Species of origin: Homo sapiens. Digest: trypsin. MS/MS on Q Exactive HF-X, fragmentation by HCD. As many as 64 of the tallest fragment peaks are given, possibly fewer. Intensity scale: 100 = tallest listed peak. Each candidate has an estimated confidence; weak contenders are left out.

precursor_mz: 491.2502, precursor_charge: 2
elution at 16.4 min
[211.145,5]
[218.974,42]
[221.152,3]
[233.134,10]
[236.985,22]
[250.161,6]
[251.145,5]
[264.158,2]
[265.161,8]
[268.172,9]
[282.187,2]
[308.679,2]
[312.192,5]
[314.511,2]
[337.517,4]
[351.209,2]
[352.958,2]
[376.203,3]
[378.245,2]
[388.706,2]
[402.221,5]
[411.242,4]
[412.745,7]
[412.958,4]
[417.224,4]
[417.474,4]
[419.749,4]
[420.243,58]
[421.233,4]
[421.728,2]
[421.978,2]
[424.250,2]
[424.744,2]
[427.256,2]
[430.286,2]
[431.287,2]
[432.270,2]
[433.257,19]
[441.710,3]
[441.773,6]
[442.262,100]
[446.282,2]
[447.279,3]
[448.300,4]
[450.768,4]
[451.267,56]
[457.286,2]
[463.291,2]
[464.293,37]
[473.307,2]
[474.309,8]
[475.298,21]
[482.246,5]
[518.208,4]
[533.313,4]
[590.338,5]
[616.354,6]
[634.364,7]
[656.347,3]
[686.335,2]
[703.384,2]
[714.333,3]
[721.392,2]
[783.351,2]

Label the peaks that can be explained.
268.172	y2
464.293	y4
250.161	b2
351.209	b3
518.208	b4
714.333	b6
251.145	y2-NH3
446.282	y4-H2O
533.313	y5-H3PO4
634.364	y6-H3PO4
233.134	b2-NH3
616.354	b6-H3PO4
308.679	b6-H3PO4^2
703.384	b7-H3PO4
783.351	b7-H2O
686.335	a6
442.262	parent-H3PO4^2
482.246	parent-H2O^2

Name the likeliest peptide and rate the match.
SR(+6.02)TS(+79.97)PVSR(+6.02) (prob. 0.99)

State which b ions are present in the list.
b2, b3, b4 and b6.

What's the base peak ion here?
m/z 442.262 is due to parent-H3PO4^2, that is, the whole peptide after loss of phosphoric acid.